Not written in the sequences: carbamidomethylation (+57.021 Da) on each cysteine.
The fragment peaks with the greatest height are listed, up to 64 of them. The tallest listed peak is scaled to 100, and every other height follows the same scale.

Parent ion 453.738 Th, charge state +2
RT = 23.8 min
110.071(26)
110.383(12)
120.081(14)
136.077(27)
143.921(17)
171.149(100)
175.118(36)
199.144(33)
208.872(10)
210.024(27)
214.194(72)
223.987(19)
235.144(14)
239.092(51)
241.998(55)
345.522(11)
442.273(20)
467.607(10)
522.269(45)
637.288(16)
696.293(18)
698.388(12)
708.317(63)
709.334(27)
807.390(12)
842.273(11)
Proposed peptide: VVADAFER
Probability: 99%
Runners-up: none close
Backbone bonds with an ion: 5 of 7
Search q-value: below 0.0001
From protein: 3-isopropylmalate dehydrogenase (leuB, P9WKK9)
Position in protein: 158-165
Neutral mass: 905.461 Da
Interpreted peaks: {"a2": 171.149, "y6": 708.317, "y4": 522.269, "y1": 175.118, "b2": 199.144, "y5": 637.288, "immonium F": 120.081, "y7": 807.390}

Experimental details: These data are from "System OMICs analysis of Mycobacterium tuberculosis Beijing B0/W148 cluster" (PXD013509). Species of origin: Mycobacterium tuberculosis. Experimental condition: material: cells; medium: Middlebrook 7H9 with OADC; extract: whole-cell lysate, in-gel trypsin digest. enzyme=trypsin. For these measurements the instrument was Q Exactive.